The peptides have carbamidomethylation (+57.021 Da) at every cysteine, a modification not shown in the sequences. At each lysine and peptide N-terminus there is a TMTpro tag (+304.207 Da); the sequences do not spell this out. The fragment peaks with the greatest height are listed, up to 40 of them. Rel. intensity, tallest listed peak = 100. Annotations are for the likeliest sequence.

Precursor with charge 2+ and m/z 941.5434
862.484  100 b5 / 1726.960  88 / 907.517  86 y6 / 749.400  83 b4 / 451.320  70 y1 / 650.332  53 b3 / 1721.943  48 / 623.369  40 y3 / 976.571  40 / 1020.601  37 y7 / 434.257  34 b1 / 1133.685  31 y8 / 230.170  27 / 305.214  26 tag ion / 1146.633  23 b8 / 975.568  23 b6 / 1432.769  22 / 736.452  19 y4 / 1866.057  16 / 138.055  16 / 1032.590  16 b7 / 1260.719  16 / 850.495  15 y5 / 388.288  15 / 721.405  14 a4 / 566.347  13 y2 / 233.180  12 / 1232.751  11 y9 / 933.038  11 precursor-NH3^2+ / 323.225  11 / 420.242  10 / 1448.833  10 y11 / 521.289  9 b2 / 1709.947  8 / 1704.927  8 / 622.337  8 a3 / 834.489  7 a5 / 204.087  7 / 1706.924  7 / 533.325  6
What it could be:
1. ESEVLIGNLGDK (0.99)
Modifications: only the fixed ones; Chemical formula: C70[13C]14H142N16[15N]4O27; Error: +1.0 ppm; Matched intensity: 68%; Bonds covered: 11 of 11; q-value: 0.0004; Organism: Python bivittatus; Neutral mass: 1881.072 Da; Stretches of unproven order: none

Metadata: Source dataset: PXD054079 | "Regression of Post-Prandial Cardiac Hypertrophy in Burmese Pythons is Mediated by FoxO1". This one is from Python bivittatus. The sample: material: heart ventricle tissue; mixed: pooled feeding timepoints (TMT multiplex). The proteins were cleaved with trypsin. The instrument used was Q Exactive HF-X. Where isotope peaks gave a fragment's charge, it was converted to its singly charged m/z.